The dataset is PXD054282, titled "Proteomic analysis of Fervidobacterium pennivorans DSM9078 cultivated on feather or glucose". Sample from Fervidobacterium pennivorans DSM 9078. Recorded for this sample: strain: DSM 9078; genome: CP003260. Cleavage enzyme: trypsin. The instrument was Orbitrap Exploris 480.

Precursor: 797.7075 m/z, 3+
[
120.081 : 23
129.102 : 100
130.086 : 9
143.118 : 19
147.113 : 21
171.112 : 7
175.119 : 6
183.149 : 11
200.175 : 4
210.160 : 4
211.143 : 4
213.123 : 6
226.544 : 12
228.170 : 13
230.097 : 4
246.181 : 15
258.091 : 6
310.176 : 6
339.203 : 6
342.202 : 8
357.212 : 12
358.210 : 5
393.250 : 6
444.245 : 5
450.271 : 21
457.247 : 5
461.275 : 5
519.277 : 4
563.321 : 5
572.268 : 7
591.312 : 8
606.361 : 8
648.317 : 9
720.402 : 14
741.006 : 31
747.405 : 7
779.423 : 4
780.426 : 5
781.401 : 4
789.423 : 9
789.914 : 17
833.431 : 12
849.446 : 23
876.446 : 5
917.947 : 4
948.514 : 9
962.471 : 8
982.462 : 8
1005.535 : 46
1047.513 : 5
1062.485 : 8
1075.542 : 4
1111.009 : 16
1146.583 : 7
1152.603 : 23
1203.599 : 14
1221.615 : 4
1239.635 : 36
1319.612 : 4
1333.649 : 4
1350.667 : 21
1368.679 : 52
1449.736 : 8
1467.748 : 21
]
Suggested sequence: GLPC[Carbamidomethyl]ENC[Carbamidomethyl]LKEDIEGKEALC[Carbamidomethyl]R [good]
Modified residues: carbamidomethylation on C4, carbamidomethylation on C7 and carbamidomethylation on C19
Chemical formula: C97H163N29O35S3
Monoisotopic mass: 2390.1029 Da
Precursor error: -0.9 ppm
Bond coverage: 11 of 19
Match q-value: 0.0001
Organism: Fervidobacterium pennivorans
Stretches of unproven order: G1-L2, N6-K9, E10-D11, G14-K15, A17-C19
Annotation: 741.006 y18^3; 143.118 a2; 1111.009 y18^2; 833.431 y7; 648.317 y5; 1062.485 y17^2; 962.471 y8; 982.462 y16^2; 171.112 b2; 175.119 y1; 519.277 y4; 917.947 y15^2; 1319.612 y11; 1075.542 y9